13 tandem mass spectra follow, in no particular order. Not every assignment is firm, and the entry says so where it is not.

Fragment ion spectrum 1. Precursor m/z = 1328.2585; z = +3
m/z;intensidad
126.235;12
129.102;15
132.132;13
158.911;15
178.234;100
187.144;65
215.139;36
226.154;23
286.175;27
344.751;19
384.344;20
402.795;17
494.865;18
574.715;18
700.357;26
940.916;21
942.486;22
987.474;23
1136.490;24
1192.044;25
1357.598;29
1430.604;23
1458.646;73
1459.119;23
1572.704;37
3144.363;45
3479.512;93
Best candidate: TLAAM[Oxidation]TSFVESDGEGAEPKPSVSEDDEEDELPARDEL at M+1
Posterior probability: 55%
Observed mass: 3981.754 Da (M+1 peak)
Ion assignments: 187.144 is a2, 215.139 is b2, 286.175 is b3, 700.357 is y6, 1430.604 is y12, 942.486 is y8

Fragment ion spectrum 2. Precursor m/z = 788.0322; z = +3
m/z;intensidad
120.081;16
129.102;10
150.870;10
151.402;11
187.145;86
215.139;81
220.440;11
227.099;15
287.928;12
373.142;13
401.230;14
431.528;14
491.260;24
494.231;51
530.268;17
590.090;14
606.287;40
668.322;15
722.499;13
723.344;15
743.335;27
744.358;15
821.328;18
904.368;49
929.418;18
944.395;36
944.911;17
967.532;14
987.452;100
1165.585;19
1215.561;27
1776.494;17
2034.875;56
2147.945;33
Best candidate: TLLFDDSFEHEVWHN[Deamidated]GTGTR
Posterior probability: 90%
Molecular formula: C105H148N28O35
Observed mass: 2361.075 Da
Residues the ladder does not order: T1-L2, D5-V12, G16-R20
Ion assignments: 187.145 is a2, 215.139 is b2, 2034.875 is y17, 606.287 is y6, 944.395 is y16²⁺, 2147.945 is y18, 743.335 is y7, 491.260 is y5, 929.418 is y8, 120.081 is Imm-F

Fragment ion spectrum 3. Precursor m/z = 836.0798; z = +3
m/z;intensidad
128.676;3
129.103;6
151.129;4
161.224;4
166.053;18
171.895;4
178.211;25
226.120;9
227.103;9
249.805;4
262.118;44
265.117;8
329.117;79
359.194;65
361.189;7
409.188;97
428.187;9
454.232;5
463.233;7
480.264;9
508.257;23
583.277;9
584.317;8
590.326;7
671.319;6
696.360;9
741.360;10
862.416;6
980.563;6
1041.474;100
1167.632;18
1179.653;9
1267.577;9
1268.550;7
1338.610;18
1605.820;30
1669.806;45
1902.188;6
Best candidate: ARQQQEQGDPEAPQLDELIPDK at M+1
Posterior probability: 60%
Observed mass: 2505.218 Da (M+1 peak)
Ion assignments: 1041.474 is b9, 359.194 is y3, 1167.632 is y10, 1338.610 is b12, 741.360 is b6, 696.360 is int(PQLDEL), 1267.577 is b11, 583.277 is int(PQLDE), 584.317 is y10²⁺, 129.103 is y1-H2O, 454.232 is int(PQLD)

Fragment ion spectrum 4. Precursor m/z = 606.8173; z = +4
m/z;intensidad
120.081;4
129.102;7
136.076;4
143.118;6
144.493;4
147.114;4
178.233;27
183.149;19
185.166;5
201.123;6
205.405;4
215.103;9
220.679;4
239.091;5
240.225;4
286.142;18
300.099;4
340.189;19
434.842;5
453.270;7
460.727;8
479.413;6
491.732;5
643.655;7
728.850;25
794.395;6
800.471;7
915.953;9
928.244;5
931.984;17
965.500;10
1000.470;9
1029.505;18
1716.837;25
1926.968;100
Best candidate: VDLGIPLELW[Oxidation]DKPSAEITHM[Oxidation]K
Posterior probability: 35%
Observed mass: 2423.240 Da
Ion assignments: 1926.968 is y16, 1716.837 is y14, 728.850 is y12-H2O²⁺, 340.189 is int(PLE), 286.142 is int(DLG), 1029.505 is y9, 215.103 is b2, 453.270 is int(IPLE), 129.102 is y1-H2O, 794.395 is y13²⁺, 147.114 is y1

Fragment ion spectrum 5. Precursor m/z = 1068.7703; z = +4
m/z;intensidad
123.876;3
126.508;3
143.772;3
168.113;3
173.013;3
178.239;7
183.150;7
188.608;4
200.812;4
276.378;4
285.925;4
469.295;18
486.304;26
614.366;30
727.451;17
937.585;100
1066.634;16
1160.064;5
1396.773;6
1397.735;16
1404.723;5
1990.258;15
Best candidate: NTLGNKPMFIDTAVAEKDEQDENNTVDNTEPLIQPTLR at M+1
Posterior probability: 25%
Other contenders: NTLGNKPMFIDTAVAEKDEQDENNTVDN[Deamidated]TEPLIQPTLR, 20%; N[Deamidated]TLGNKPMFIDTAVAEKDEQDENNTVDNTEPLIQPTLR, 5%
A deamidated peptide is hard to tell from a heavier isotope of the unmodified one.
Observed mass: 4271.052 Da (M+1 peak)
Ion assignments, taking the likeliest candidate: 937.585 is y8, 614.366 is y5, 486.304 is y4, 469.295 is y8²⁺, 727.451 is y6, 1066.634 is y9

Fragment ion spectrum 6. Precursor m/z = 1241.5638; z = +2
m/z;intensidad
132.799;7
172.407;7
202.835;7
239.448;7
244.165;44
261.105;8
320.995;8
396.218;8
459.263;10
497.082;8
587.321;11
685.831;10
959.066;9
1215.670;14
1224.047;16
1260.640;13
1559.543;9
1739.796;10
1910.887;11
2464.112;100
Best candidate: QSSMHTASEFDSGLSTLDQSQPK at M+1
Posterior probability: 60%
Observed mass: 2481.113 Da (M+1 peak)
Ion assignments: 244.165 is y2, 1260.640 is y12, 1910.887 is y18, 587.321 is y5, 459.263 is y4

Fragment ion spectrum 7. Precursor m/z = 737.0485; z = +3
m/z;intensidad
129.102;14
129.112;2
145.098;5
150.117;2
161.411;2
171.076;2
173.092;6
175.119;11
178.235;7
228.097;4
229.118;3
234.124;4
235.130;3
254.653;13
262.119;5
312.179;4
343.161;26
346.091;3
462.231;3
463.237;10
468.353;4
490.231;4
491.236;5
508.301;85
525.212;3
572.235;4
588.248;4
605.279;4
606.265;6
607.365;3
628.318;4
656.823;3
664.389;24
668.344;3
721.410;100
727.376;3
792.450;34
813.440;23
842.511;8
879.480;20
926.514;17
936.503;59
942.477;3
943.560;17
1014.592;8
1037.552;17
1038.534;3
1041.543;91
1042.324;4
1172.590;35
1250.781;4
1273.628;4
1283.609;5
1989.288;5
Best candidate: KLLLDDDIDMTGSAGGVPVHR
Posterior probability: 99%
Molecular formula: C94H157N27O32S
Observed mass: 2208.124 Da
Residues the ladder does not order: K1-L4, P18-V19
Ion assignments: 721.410 is y7, 1041.543 is b9, 508.301 is y4, 936.503 is y10, 1172.590 is b10, 792.450 is y8, 664.389 is y6, 813.440 is b7, 879.480 is y9, 1037.552 is y11, 926.514 is b8, 254.653 is y4²⁺, 175.119 is y1, 1283.609 is y13, 468.353 is b4, 628.318 is b11-H2O²⁺, 1273.628 is b11, 312.179 is y2, 229.118 is int(LD), 656.823 is b12-H2O²⁺, 607.365 is y5, 129.112 is Imm-R

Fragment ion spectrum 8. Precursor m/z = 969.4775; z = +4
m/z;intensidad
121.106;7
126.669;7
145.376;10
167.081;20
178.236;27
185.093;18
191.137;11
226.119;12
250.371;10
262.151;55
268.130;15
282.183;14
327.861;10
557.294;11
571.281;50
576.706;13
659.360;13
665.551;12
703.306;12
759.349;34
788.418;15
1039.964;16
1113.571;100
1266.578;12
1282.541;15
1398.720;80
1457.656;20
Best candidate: VGN[Deamidated]GPVDTREESNTPQETPSPLAVPSTPDLEVQTSPK
Posterior probability: 50%
Other contenders: VGNGPVDTREESN[Deamidated]TPQETPSPLAVPSTPDLEVQTSPK, 10%
Observed mass: 3873.881 Da
Ion assignments, taking the likeliest candidate: 1113.571 is y10, 1398.720 is y13, 1457.656 is b14, 167.081 is int(PS-H2O), 185.093 is int(PS), 1039.964 is b20-H2O²⁺, 788.418 is y7, 282.183 is int(PLA), 226.119 is int(PQ), 557.294 is y10²⁺

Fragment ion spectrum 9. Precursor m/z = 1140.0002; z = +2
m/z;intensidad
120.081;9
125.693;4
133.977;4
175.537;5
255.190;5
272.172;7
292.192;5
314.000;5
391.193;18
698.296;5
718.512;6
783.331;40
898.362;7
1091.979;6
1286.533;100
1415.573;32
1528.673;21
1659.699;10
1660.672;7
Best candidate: GVFSTQMIEPYQN[Deamidated]NYDSER
Posterior probability: 85%
Molecular formula: C98H143N25O36S
Observed mass: 2277.986 Da
Residues the ladder does not order: G1-S4, T5-Q6, P10-Q12, N14-R19
Ion assignments: 1286.533 is y10, 783.331 is y6, 1415.573 is y11, 1528.673 is y12, 391.193 is b4, 1659.699 is y13, 120.081 is Imm-F, 898.362 is y7

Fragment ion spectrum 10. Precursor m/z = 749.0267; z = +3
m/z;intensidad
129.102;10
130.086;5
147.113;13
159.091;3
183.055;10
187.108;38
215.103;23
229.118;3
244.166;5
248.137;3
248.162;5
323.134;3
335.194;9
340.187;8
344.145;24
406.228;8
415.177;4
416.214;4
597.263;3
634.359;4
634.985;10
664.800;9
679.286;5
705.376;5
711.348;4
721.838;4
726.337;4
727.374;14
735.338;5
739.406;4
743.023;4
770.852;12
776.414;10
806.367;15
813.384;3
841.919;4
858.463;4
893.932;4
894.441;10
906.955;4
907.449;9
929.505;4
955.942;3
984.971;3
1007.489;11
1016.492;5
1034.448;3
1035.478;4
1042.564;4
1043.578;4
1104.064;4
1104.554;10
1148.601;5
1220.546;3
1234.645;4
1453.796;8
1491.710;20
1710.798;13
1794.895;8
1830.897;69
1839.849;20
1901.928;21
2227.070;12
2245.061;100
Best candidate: DVEAPLEPAHSTAIAAVEASTK, carrying a calcium ion in place of two protons (+37.947 Da) at an undetermined site
Posterior probability: 90%
Observed mass: 2244.058 Da
Ion assignments: 2245.061 is precursor, 1830.897 is y18, 187.108 is a2, 344.145 is b3, 215.103 is b2, 1901.928 is y19, 1839.849 is b18, 806.367 is b16²⁺, 727.374 is y15²⁺, 147.113 is y1, 1710.798 is b17, 770.852 is b15²⁺, 1007.489 is y20-NH3²⁺, 129.102 is y1-H2O, 776.414 is y8, 907.449 is y18-NH3²⁺, 335.194 is y3, 406.228 is y4, 248.162 is y2, 1148.601 is y12, 735.338 is b14²⁺, 705.376 is y7, 130.086 is y1-NH3, 906.955 is y18-H2O²⁺, 1043.578 is y11-H2O, 743.023 is precursor-H2O³⁺, 415.177 is b4, 726.337 is b14-H2O²⁺, 955.942 is b19²⁺, 229.118 is int(VE)

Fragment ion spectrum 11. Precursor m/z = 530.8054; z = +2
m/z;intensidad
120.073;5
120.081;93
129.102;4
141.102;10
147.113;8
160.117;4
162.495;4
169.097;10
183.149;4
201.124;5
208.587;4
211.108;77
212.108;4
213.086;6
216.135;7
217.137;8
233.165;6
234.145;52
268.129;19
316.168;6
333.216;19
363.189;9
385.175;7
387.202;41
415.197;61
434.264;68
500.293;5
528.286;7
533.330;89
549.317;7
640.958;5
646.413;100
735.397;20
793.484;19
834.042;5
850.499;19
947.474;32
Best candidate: IN[Ammonia-loss]GFLVTVSK
Posterior probability: 75%
Observed mass: 1059.596 Da
Ion assignments: 646.413 is y6, 120.081 is Imm-F, 533.330 is y5, 211.108 is b2, 434.264 is y4, 415.197 is b4, 234.145 is y2, 387.202 is a4, 268.129 is b3, 793.484 is y7, 333.216 is y3, 850.499 is y8, 147.113 is y1, 216.135 is y2-H2O, 528.286 is b5, 201.124 is int(VT), 129.102 is y1-H2O

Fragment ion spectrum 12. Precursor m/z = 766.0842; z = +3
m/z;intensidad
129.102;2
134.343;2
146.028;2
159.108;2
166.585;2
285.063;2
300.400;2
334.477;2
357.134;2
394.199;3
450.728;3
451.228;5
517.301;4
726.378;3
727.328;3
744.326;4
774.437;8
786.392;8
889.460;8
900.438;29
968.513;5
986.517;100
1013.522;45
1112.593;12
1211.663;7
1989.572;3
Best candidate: KVEESNVNIVVVPN[Deamidated]GSIEQLK
Posterior probability: 90%
Molecular formula: C100H170N26O35
Observed mass: 2295.231 Da
Residues the ladder does not order: K1-V7, G15-I17, E18-K21
Ion assignments: 986.517 is y9, 1013.522 is b9, 900.438 is b8, 1112.593 is b10, 786.392 is b7, 889.460 is y8, 774.437 is y7, 1211.663 is b11, 968.513 is y9-H2O, 517.301 is y4, 450.728 is b8²⁺, 129.102 is y1-H2O

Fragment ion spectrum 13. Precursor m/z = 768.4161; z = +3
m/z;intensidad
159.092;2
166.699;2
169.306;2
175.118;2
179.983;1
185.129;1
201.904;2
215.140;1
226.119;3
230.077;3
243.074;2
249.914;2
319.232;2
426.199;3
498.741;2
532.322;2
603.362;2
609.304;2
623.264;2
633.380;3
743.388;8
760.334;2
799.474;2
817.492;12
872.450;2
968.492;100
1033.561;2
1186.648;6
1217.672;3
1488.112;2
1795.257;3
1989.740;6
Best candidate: ALPAHLLTPFSSVPQTTQTHR at M+1
Posterior probability: 90%
Molecular formula: C103H164N30O30
Observed mass: 2302.226 Da (M+1 peak)
Residues the ladder does not order: A1-L2, P3-L6, L7-T8, P9-V13, P14-Q15, T16-H20
Ion assignments: 968.492 is y8, 817.492 is b8, 743.388 is y6, 1217.672 is b12-H2O, 226.119 is int(PQ), 532.322 is int(PAHLL), 799.474 is b8-H2O, 603.362 is b6, 175.118 is y1, 215.140 is int(LT), 185.129 is b2

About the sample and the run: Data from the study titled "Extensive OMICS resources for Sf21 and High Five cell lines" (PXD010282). Species in the dataset: Spodoptera frugiperda and Trichoplusia ni. Proteins were cut into peptides with trypsin. Fragments with a clear isotope pattern were recalculated as singly charged ions.